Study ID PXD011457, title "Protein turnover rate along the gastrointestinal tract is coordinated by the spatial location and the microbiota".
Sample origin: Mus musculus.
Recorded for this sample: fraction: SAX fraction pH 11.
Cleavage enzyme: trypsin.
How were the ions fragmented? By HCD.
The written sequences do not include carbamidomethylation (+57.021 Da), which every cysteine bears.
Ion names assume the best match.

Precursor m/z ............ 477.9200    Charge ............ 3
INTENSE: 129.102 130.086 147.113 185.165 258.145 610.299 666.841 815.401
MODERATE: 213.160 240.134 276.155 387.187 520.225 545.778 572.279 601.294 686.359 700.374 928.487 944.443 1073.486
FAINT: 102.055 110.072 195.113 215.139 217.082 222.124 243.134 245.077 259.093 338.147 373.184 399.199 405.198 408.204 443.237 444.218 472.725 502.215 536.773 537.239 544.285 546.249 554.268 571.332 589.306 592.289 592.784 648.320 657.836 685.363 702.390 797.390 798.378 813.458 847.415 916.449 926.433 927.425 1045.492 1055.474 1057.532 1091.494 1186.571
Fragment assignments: 147.11 y1 | 276.16 y2 | 405.20 y3 | 520.23 y4 | 648.32 y5 | 847.42 y7 | 545.78 y9++ | 610.30 y10++ | 666.84 y11++ | 213.16 b2 | 129.10 y1-H2O | 130.09 y1-NH3 | 258.15 y2-H2O | 387.19 y3-H2O | 502.22 y4-H2O | 536.77 y9-H2O++ | 601.29 y10-H2O++ | 657.84 y11-H2O++ | 185.17 a2 | 215.14 internal IE-CO | 217.08 internal ES | 243.13 internal IE | 245.08 internal DE | 259.09 internal EE | 373.18 internal ESR | 443.24 internal SRAQ | 444.22 internal ESRA | 102.06 imm. E
Top hit: VIESRAQKDEEK, probability 99%
Mods: none
Elemental formula: C59H102N18O23
Share of listed intensity explained: 66%
Backbone bonds with an ion: 9 of 11
Observed mass: 1430.738 Da
Residues whose order the peaks leave open: S4-R5, A6-Q7